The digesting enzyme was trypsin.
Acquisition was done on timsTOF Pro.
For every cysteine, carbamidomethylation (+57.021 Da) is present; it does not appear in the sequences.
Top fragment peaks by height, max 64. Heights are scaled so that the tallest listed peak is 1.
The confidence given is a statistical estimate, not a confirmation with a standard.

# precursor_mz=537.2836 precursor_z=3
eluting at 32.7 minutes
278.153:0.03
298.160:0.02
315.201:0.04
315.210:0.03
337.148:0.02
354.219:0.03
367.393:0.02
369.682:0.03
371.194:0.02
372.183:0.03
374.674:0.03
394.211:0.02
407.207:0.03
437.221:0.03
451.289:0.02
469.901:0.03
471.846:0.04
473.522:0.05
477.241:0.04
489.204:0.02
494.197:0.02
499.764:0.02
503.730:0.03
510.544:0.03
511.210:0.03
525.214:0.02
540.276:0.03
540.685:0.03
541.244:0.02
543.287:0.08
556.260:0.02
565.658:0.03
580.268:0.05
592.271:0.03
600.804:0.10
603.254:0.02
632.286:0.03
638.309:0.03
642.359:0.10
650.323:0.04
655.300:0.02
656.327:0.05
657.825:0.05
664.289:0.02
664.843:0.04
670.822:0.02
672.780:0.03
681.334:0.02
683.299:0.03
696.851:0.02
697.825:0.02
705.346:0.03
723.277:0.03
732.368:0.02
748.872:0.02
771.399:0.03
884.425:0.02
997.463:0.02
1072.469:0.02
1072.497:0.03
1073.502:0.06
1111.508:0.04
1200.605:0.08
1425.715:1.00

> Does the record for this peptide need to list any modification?
None to report.

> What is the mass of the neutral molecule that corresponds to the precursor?
Multiplying (m/z − 1.00728) by 3 gives a neutral mass of 1608.829 Da.

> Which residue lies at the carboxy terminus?
K, that is, lysine.

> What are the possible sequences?
LAPQKDWEVNNPAK
Match probability: 99%

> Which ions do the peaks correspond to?
315.20 [y3]; 543.29 [y5]; 600.80 [y10++]; 642.36 [y6]; 656.33 [y11-NH3++]; 664.84 [y11++]; 696.85 [b12++]; 732.37 [b13++]; 748.87 [y13++]; 771.40 [y7]; 1072.50 [y9]; 1200.61 [y10]; 1425.72 [y12]

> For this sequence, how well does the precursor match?
Against the calculated m/z of 537.2826, the error is +1.8 ppm.